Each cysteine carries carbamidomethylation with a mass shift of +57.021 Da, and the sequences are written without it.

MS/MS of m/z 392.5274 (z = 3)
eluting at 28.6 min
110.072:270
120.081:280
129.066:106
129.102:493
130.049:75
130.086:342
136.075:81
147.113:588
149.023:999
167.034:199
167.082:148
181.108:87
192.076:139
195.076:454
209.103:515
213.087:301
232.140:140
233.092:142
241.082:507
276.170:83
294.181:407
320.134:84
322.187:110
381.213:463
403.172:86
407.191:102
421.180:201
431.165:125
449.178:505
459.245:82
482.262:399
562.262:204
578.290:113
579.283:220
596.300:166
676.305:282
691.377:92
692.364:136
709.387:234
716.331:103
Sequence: EEAHLNTSFK - 99%
Mods: none
Formula: C51H78N14O18
Calculated mass: 1174.5619 Da
Intensity explained: 65%
Precursor neutral mass: 1174.560 Da
Identified fragments: immonium H (110.072) | immonium F (120.081) | y1-H2O (129.102) | y1-NH3 (130.086) | y1 (147.113) | internal-AH-CO (181.108) | internal-AH (209.103) | b2-H2O (241.082) | y2-H2O (276.170) | y2 (294.181) | internal-AHL (322.187) | y3 (381.213) | b4-H2O (449.178) | y8++ (459.245) | y4 (482.262) | b5-H2O (562.262) | y5-H2O (578.290) | y5-NH3 (579.283) | y5 (596.300) | b6-H2O (676.305) | y6-H2O (691.377) | y6-NH3 (692.364) | y6 (709.387)

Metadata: The origin of the sample is Homo sapiens. Fragmentation = HCD.